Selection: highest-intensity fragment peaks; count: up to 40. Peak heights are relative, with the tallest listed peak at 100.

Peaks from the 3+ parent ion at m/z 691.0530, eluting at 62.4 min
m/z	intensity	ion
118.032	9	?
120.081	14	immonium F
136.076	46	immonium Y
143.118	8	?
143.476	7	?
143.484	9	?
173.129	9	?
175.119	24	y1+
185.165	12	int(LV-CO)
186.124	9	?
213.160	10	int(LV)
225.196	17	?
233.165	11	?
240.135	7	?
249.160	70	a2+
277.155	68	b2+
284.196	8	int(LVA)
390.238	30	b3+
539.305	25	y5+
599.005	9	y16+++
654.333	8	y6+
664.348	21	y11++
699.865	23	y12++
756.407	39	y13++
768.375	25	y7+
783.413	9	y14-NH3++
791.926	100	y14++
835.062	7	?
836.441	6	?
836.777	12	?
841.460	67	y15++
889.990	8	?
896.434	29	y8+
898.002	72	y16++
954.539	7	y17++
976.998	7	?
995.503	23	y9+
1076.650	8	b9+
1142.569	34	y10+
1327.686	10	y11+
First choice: YLLVALAK(+57.02)FVQNDGGLHR, probable
PTMs: carbamidomethylation on K8; Elemental formula: C95H151N27O25; Theoretical neutral mass: 2070.1374 Da; Error: -0.1 ppm; Explained intensity: 86%; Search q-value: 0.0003; Source protein: Condensin complex subunit 1 (dpy-28, Q9U2M1); Protein positions: 1337-1354; Neutral mass: 2070.137 Da

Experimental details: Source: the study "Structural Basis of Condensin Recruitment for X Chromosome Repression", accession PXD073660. The sample comes from Caenorhabditis elegans. The study asks how the C. elegans dosage compensation condensin IDC is recruited to the X chromosomes and identifies SDC-3 as an adaptor binding the DPY-27 elbow. Purified recombinant condensin IDC subcomplexes and SDC-3 fragments were cross-linked with BS3 and analysed by cross-linking mass spectrometry to support cryo-EM structural modelling. Conditions of this sample: treatment: BS3 cross-linking; dose: 0.5 mM BS3; extract: in-gel trypsin digest of cross-linked bands. Protease: trypsin. The mass spectrometer was Orbitrap Ascend.